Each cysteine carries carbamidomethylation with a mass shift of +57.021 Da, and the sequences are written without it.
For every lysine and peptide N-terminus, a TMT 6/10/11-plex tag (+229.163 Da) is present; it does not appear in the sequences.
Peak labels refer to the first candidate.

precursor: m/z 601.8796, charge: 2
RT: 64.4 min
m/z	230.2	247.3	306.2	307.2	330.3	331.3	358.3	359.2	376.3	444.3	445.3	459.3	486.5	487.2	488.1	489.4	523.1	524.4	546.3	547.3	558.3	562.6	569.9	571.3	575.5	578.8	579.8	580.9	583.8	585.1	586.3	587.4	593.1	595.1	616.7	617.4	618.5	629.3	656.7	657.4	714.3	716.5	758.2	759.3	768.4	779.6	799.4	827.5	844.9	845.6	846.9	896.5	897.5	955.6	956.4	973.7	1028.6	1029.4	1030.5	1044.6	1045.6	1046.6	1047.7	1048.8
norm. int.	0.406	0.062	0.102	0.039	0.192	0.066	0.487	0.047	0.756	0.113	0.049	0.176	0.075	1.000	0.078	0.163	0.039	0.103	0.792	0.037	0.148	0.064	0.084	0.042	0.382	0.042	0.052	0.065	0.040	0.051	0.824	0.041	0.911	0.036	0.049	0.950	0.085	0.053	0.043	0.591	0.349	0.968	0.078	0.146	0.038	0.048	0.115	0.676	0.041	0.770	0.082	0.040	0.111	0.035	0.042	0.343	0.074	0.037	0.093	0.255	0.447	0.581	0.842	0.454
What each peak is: 376.3 [y1]; 489.4 [y2]; 546.3 [y3]; 617.4 [y4]; 716.5 [y5]; 845.6 [y6]; 358.3 [b1]; 487.2 [b2]; 586.3 [b3]; 657.4 [b4]; 714.3 [b5]; 827.5 [b6]; 330.3 [a1]; 459.3 [a2]; 558.3 [a3]; 593.1 [precursor-H2O^2]; 488.1 [b2 13C]; 547.3 [y3 13C]; 587.4 [b3 13C]; 618.5 [y4 13C]
Peptide call: QEVAGIK (0.99)
Mods: only the fixed ones
Theoretical neutral mass: 1201.7436 Da
Share of listed intensity explained: 62%
Backbone bonds with an ion: 6 of 6
Taxon: Paratrimastix pyriformis
Precursor neutral mass: 1201.745 Da
Order taken from the database: none

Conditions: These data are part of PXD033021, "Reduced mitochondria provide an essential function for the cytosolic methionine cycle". The biological source of the sample is Paratrimastix pyriformis. Sample conditions: material: cells; tmt channels: differential centrifugation subcellular fractions (LOPIT). Protein cleavage by trypsin. Acquisition: CID on Orbitrap Fusion. Fragment masses are of low resolution, good to about 0.5 m/z.